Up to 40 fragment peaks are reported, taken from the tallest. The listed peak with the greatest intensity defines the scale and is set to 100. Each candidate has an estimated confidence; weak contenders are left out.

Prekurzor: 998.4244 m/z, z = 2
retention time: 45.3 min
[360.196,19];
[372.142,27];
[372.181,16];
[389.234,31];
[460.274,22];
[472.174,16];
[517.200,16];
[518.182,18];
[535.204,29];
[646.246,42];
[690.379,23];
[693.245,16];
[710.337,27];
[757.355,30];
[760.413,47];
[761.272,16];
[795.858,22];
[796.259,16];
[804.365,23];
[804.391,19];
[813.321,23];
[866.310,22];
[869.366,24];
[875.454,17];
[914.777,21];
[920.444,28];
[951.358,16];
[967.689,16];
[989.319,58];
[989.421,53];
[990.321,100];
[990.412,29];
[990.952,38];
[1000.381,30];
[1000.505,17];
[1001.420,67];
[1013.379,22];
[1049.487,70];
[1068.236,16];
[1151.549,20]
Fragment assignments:
y3 +LEK: 389.234
y4 +A: 460.274
y7 +ATQ: 760.413
y8 +C(+57.02): 920.444
y9 +E: 1049.487
b4: 518.182
b5 +Q: 646.246
b6 +D: 761.272
precursor-H2O(2+): 989.421
internal EMQQ: 517.200
Proposed sequence: EEMQQDSVEC(+57.02)ATQALEK (99%)
Molecular formula: C79H130N22O34S2; Error: -11.0 ppm; Explained intensity: 29%; Neutral mass: 1994.834 Da; Termini: one end was not made by the enzyme; Stretches of unproven order: E1-Q4, S7-V8, A11-Q13, L15-K17

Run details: Sample conditions: organism: Macaca fascicularis; material: sperm. Peptides were generated by digestion with trypsin. The spectra were recorded on timsTOF Pro.